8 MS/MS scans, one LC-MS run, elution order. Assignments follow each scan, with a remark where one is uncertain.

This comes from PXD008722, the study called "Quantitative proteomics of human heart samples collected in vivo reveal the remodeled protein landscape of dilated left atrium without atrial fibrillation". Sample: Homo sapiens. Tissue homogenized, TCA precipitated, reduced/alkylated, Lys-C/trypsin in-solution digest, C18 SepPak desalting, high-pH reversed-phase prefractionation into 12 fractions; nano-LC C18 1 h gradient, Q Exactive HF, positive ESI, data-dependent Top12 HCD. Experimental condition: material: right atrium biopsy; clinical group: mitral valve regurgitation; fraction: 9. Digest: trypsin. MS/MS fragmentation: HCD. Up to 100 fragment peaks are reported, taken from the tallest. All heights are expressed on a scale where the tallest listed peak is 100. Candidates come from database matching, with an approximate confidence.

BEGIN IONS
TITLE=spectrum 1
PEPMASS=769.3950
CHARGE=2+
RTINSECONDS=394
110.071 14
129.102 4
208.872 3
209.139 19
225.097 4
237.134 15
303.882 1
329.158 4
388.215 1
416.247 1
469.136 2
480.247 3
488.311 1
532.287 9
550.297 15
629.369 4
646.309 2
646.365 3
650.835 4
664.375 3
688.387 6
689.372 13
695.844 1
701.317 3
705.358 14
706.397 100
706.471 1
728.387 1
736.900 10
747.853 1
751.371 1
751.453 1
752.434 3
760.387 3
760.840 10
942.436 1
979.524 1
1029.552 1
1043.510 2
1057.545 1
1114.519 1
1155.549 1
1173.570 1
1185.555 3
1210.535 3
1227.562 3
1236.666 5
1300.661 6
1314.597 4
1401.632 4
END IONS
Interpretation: HVKEAQNHISM(+15.99)VK with an M+1 precursor
Certainty: 0.35
Runners-up: none found
Ion assignments:
* 110.071 = immonium H
* 129.102 = y1-H2O
* 209.139 = a2
* 237.134 = b2
* 416.247 = y4-CH4SO
* 480.247 = y4
* 646.309 = b11²⁺
* 650.835 = y11²⁺
* 695.844 = b12²⁺
* 736.900 = precursor-CH4SO²⁺
* 760.387 = precursor-NH3²⁺
* 979.524 = y9-CH4SO
* 1029.552 = a9
* 1043.510 = y9
* 1057.545 = b9
* 1155.549 = y10-NH3
* 1236.666 = y11-CH4SO
* 1300.661 = y11

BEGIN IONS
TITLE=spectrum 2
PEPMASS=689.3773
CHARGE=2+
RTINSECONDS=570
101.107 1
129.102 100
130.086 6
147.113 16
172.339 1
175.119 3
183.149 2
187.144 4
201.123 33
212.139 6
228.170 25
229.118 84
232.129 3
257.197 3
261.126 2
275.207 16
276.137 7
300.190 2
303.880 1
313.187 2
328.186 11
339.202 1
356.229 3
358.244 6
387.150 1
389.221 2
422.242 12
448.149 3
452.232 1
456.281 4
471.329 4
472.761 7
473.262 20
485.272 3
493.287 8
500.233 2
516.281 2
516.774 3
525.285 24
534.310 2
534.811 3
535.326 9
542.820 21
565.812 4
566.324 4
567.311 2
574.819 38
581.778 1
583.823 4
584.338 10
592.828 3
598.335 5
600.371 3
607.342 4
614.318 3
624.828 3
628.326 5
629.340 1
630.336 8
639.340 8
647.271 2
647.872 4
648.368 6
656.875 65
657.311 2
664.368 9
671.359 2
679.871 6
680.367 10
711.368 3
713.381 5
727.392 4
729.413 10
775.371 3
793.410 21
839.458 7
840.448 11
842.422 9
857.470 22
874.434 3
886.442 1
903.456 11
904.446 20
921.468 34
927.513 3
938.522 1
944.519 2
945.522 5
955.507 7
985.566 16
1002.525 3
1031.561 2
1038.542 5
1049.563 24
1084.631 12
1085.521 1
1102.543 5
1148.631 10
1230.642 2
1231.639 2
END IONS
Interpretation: VEVKQEEIM(+15.99)KK with an M+1 precursor
Certainty: 0.99
Runners-up: none found
Ion assignments:
* 101.107 = immonium K
* 129.102 = y1-H2O
* 130.086 = y1-NH3
* 147.113 = y1
* 201.123 = a2
* 228.170 = int VK
* 229.118 = b2
* 257.197 = y2-H2O
* 261.126 = int IM(+15.99)
* 275.207 = y2
* 276.137 = int M(+15.99)K
* 300.190 = a3
* 328.186 = b3
* 356.229 = int VKQ
* 358.244 = y3-CH4SO
* 387.150 = int QEE
* 389.221 = int IM(+15.99)K
* 422.242 = y3
* 452.232 = y7-H2O²⁺
* 456.281 = b4
* 471.329 = y4-CH4SO
* 485.272 = int EVKQ
* 493.287 = y8-CH4SO²⁺
* 500.233 = int QEEI
* 516.281 = y8-H2O²⁺
* 516.774 = y8-NH3²⁺
* 525.285 = y8²⁺
* 535.326 = y4
* 542.820 = y9-CH4SO²⁺
* 565.812 = y9-H2O²⁺
* 566.324 = b5-H2O
* 567.311 = b5-NH3
* 574.819 = y9²⁺
* 584.338 = b5
* 600.371 = y5-CH4SO
* 607.342 = y10-CH4SO²⁺
* 630.336 = y10-H2O²⁺
* 639.340 = y10²⁺
* 656.875 = precursor-CH4SO²⁺
* 664.368 = y5
* 679.871 = precursor-H2O²⁺
* 680.367 = precursor-NH3²⁺
* 713.381 = b6
* 729.413 = y6-CH4SO
* 793.410 = y6
* 842.422 = b7
* 857.470 = y7-CH4SO
* 903.456 = y7-H2O
* 904.446 = y7-NH3
* 921.468 = y7
* 927.513 = a8
* 955.507 = b8
* 985.566 = y8-CH4SO
* 1031.561 = y8-H2O
* 1038.542 = b9-CH4SO
* 1049.563 = y8
* 1084.631 = y9-CH4SO
* 1085.521 = b9-NH3
* 1102.543 = b9
* 1148.631 = y9
* 1230.642 = b10
* 1231.639 = b10 isotope

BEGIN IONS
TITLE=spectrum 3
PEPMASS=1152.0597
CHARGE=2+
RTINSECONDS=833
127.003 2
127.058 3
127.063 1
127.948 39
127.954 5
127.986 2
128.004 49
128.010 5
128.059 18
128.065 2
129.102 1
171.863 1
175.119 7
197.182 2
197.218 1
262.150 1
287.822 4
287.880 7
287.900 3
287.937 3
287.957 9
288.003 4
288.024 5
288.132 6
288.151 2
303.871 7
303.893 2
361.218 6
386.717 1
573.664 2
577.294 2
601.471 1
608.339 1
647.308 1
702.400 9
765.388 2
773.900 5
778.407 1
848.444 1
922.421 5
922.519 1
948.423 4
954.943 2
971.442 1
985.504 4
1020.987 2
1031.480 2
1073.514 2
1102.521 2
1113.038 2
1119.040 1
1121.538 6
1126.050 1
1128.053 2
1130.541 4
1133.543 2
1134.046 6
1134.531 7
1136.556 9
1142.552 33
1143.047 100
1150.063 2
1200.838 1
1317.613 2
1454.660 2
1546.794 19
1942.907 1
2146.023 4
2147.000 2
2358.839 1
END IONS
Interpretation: RASASSSQQQASQHALSSEVSR with an M+1 precursor
Certainty: 0.90
Runners-up: none found
Ion assignments:
* 175.119 = y1
* 262.150 = y2
* 361.218 = y3
* 577.294 = y5
* 647.308 = b7
* 848.444 = y8
* 971.442 = b19²⁺
* 985.504 = y9
* 1020.987 = b20²⁺
* 1031.480 = b10
* 1073.514 = y21²⁺
* 1102.521 = b11
* 1142.552 = precursor-H2O²⁺
* 1143.047 = precursor-NH3²⁺
* 1317.613 = b13
* 1454.660 = b14
* 2146.023 = y21

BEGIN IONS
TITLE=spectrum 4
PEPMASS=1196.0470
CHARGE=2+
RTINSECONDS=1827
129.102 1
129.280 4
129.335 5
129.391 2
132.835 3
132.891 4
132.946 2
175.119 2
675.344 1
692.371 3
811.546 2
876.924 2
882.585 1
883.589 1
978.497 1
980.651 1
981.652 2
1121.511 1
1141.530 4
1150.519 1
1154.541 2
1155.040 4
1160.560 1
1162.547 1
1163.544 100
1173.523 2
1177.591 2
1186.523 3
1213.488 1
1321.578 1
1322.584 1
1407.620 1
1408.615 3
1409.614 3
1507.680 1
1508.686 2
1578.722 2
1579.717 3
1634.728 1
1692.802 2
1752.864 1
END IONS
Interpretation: TYQVM(+15.99)REC(+57.02)EQAGSAAPSVFSR with an M+1 precursor
Certainty: 0.60
Runners-up: none found
Ion assignments:
* 175.119 = y1
* 675.344 = y6-NH3
* 692.371 = y6
* 978.497 = y10
* 1160.560 = y12-NH3
* 1163.544 = precursor-CH4SO²⁺
* 1177.591 = y12
* 1213.488 = b9

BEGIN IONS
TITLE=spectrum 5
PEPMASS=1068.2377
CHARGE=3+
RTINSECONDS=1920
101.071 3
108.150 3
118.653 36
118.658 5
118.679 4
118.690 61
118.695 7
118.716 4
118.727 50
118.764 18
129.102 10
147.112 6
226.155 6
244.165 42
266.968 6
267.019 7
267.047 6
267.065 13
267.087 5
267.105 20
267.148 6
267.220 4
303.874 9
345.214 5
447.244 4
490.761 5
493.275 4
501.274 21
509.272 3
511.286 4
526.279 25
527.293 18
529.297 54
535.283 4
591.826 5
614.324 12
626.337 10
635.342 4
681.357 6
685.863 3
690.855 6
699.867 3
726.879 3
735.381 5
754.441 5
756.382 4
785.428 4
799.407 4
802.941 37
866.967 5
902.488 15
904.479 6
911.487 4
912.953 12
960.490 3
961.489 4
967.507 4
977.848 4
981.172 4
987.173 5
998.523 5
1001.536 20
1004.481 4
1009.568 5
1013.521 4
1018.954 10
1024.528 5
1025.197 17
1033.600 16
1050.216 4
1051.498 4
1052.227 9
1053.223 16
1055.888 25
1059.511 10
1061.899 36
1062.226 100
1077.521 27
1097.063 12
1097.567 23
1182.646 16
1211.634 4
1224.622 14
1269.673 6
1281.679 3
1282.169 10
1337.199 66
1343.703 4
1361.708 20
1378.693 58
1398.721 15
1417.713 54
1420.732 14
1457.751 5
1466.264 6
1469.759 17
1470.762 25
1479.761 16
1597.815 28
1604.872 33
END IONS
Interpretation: RLQESPSLSALSEAQPSSPARPSAPKPSTPK with an M+1 precursor
Certainty: 0.99
Runners-up: none found
Ion assignments:
* 101.071 = immonium Q
* 129.102 = y1-H2O
* 147.112 = y1
* 226.155 = y2-H2O
* 244.165 = y2
* 345.214 = y3
* 447.244 = b8-H2O²⁺
* 490.761 = b9-H2O²⁺
* 511.286 = y5-H2O
* 526.279 = b10-H2O²⁺
* 527.293 = b4
* 529.297 = y5
* 535.283 = b10²⁺
* 591.826 = b11²⁺
* 614.324 = b5
* 626.337 = b12-H2O²⁺
* 635.342 = b12²⁺
* 690.855 = b13-H2O²⁺
* 699.867 = b13²⁺
* 735.381 = b14²⁺
* 754.441 = y7
* 799.407 = b15²⁺
* 802.941 = y16²⁺
* 866.967 = y17²⁺
* 902.488 = y18²⁺
* 911.487 = b8
* 998.523 = b9
* 1009.568 = y10
* 1061.899 = precursor-H2O³⁺
* 1062.226 = precursor-NH3³⁺
* 1097.063 = b21²⁺
* 1097.567 = b21²⁺ isotope
* 1182.646 = b11
* 1224.622 = b24²⁺
* 1269.673 = b12
* 1337.199 = b26²⁺
* 1398.721 = b13
* 1420.732 = b28-NH3²⁺
* 1457.751 = y29-H2O²⁺
* 1469.759 = b14
* 1470.762 = b29-H2O²⁺
* 1479.761 = b29²⁺
* 1597.815 = b15
* 1604.872 = y16

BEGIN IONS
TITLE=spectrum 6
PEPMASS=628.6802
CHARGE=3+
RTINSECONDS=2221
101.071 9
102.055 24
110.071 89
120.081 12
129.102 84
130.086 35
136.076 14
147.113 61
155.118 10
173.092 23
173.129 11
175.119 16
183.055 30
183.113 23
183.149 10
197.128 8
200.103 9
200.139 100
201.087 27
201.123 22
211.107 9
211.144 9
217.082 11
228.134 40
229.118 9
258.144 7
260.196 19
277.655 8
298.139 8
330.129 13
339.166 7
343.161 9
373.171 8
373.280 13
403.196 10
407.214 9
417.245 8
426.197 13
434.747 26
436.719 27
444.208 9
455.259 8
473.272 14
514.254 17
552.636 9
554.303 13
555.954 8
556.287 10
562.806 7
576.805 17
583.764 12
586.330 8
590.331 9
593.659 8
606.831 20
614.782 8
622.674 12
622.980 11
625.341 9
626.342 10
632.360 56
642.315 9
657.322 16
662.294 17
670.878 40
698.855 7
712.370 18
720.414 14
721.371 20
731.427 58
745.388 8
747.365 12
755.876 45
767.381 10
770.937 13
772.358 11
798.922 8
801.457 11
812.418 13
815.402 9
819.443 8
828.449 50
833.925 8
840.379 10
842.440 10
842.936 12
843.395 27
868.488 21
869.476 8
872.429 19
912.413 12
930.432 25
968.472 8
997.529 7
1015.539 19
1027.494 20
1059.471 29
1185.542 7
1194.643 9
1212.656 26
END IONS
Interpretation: NLDTVKGSSLHVGSDLLK with an M+1 precursor
Certainty: 0.99
Runners-up: none found
Ion assignments:
* 110.071 = immonium H
* 129.102 = y1-H2O
* 130.086 = y1-NH3
* 147.113 = y1
* 173.129 = int TV-CO
* 183.113 = int TV-H2O
* 200.139 = a2
* 201.123 = int TV
* 211.107 = b2-NH3
* 217.082 = int DT
* 228.134 = b2
* 229.118 = int LD
* 260.196 = y2
* 343.161 = b3
* 373.171 = int GSDL
* 373.280 = y3
* 426.197 = b4-H2O
* 434.747 = y8²⁺
* 444.208 = b4
* 552.636 = y16³⁺
* 576.805 = b11²⁺
* 590.331 = y17³⁺
* 606.831 = y12²⁺
* 622.674 = precursor-NH3³⁺
* 626.342 = b12²⁺
* 632.360 = y6
* 670.878 = y13²⁺
* 720.414 = y14²⁺
* 731.427 = y7
* 747.365 = b15-NH3²⁺
* 755.876 = b15²⁺
* 770.937 = y15²⁺
* 812.418 = b16²⁺
* 819.443 = y16-H2O²⁺
* 828.449 = y16²⁺
* 868.488 = y8
* 997.529 = b10-H2O
* 1015.539 = b10
* 1194.643 = y12-H2O
* 1212.656 = y12

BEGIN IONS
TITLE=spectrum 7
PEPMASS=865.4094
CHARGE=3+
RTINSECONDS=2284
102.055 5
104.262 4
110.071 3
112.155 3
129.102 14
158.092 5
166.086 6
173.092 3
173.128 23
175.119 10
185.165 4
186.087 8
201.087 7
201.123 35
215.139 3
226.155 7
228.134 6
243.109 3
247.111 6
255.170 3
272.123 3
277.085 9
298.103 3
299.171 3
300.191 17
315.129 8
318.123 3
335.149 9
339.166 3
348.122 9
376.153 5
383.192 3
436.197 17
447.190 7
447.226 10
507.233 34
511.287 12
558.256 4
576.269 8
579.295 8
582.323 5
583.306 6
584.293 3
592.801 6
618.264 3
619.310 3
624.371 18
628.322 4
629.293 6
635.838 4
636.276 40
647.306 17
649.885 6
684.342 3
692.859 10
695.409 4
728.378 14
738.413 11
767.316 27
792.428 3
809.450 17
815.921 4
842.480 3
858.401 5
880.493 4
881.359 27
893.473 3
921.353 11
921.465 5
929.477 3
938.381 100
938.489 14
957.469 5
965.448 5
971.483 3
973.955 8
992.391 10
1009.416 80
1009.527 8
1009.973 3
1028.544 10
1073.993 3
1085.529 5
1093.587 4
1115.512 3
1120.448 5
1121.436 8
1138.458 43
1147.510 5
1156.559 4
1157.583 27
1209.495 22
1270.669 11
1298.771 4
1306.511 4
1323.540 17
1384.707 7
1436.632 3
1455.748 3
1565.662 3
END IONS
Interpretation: SLVM(+15.99)EAPKGVEINAEAGNMEATC(+57.02)R with an M+1 precursor
Certainty: 0.99
Runners-up: none found
Ion assignments:
* 102.055 = immonium E
* 158.092 = y1-NH3
* 173.092 = int AT
* 173.128 = a2
* 175.119 = y1
* 186.087 = int NA
* 201.087 = int EA
* 201.123 = b2
* 226.155 = int PK
* 228.134 = int IN
* 243.109 = int AGN
* 247.111 = int VM(+15.99)
* 272.123 = int AEA
* 277.085 = int M(+15.99)E
* 299.171 = int INA
* 300.191 = b3
* 315.129 = int NAE
* 318.123 = y2-NH3
* 335.149 = y2
* 348.122 = int M(+15.99)EA
* 376.153 = int VM(+15.99)E
* 436.197 = y3
* 447.190 = int VM(+15.99)EA
* 447.226 = b4
* 507.233 = y4
* 511.287 = int PKGVE
* 558.256 = b5-H2O
* 576.269 = b5
* 579.295 = b11²⁺
* 583.306 = b6-CH4SO
* 618.264 = y5-H2O
* 619.310 = a6
* 624.371 = int PKGVEI
* 629.293 = b6-H2O
* 635.838 = b12²⁺
* 636.276 = y5
* 647.306 = b6
* 684.342 = b13-NH3²⁺
* 692.859 = b13²⁺
* 728.378 = b14²⁺
* 767.316 = y6
* 881.359 = y7
* 921.353 = y8-NH3
* 929.477 = b9
* 938.381 = y8
* 965.448 = y18-NH3²⁺
* 973.955 = y18²⁺
* 992.391 = y9-NH3
* 1009.416 = y9
* 1028.544 = b10
* 1073.993 = y20²⁺
* 1093.587 = b11-CH4SO
* 1115.512 = y21-CH4SO²⁺
* 1120.448 = y10-H2O
* 1121.436 = y10-NH3
* 1138.458 = y10
* 1147.510 = y21²⁺
* 1157.583 = b11
* 1209.495 = y11
* 1270.669 = b12
* 1306.511 = y12-NH3
* 1323.540 = y12
* 1384.707 = b13
* 1436.632 = y13
* 1455.748 = b14
* 1565.662 = y14

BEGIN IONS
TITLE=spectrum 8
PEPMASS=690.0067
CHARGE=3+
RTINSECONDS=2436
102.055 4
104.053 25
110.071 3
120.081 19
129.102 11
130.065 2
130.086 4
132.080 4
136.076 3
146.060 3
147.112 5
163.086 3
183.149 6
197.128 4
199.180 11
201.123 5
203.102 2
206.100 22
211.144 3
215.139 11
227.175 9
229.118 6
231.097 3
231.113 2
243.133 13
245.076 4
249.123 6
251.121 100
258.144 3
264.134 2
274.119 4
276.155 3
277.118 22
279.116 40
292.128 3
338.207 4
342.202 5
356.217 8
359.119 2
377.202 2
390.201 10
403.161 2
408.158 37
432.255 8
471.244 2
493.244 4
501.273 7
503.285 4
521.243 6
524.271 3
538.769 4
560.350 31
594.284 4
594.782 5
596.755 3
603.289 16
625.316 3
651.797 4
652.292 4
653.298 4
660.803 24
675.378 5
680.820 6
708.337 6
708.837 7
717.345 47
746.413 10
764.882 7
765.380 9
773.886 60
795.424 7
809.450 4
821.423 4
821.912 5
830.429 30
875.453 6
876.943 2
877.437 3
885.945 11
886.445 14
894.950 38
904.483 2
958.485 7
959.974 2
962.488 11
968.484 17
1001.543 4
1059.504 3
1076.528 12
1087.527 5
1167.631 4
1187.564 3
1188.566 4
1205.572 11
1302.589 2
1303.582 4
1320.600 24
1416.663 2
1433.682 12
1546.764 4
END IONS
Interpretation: MFEILLDENSEADKREK with an M+1 precursor
Certainty: 0.99
Runners-up: none found
Ion assignments:
* 102.055 = immonium E
* 104.053 = immonium M
* 120.081 = immonium F
* 129.102 = y1-H2O
* 130.086 = y1-NH3
* 147.112 = y1
* 199.180 = int IL-CO
* 201.123 = int LD-CO
* 215.139 = int EI-CO
* 227.175 = int IL
* 229.118 = int LD
* 243.133 = int EI
* 245.076 = int DE
* 249.123 = int FE-CO
* 251.121 = a2
* 258.144 = y2-H2O
* 276.155 = y2
* 277.118 = int FE
* 279.116 = b2
* 338.207 = int EIL-H2O
* 342.202 = int LLD
* 356.217 = int EIL
* 359.119 = int DEN
* 390.201 = int FEI
* 408.158 = b3
* 432.255 = y3
* 471.244 = int LLDE
* 493.244 = a4
* 503.285 = int FEIL
* 521.243 = b4
* 538.769 = y9²⁺
* 560.350 = y4
* 594.284 = y10-H2O²⁺
* 594.782 = y10-NH3²⁺
* 603.289 = y10²⁺
* 651.797 = y11-H2O²⁺
* 652.292 = y11-NH3²⁺
* 660.803 = y11²⁺
* 675.378 = y5
* 708.337 = y12-H2O²⁺
* 708.837 = y12-NH3²⁺
* 717.345 = y12²⁺
* 746.413 = y6
* 764.882 = y13-H2O²⁺
* 765.380 = y13-NH3²⁺
* 773.886 = y13²⁺
* 821.423 = y14-H2O²⁺
* 821.912 = y14-NH3²⁺
* 830.429 = y14²⁺
* 875.453 = y7
* 885.945 = y15-H2O²⁺
* 886.445 = y15-NH3²⁺
* 894.950 = y15²⁺
* 959.974 = y16-NH3²⁺
* 962.488 = y8
* 968.484 = y16²⁺
* 1059.504 = y9-NH3
* 1076.528 = y9
* 1187.564 = y10-H2O
* 1188.566 = y10-H2O isotope
* 1205.572 = y10
* 1302.589 = y11-H2O
* 1303.582 = b11-H2O
* 1320.600 = y11
* 1416.663 = y12-NH3
* 1433.682 = y12
* 1546.764 = y13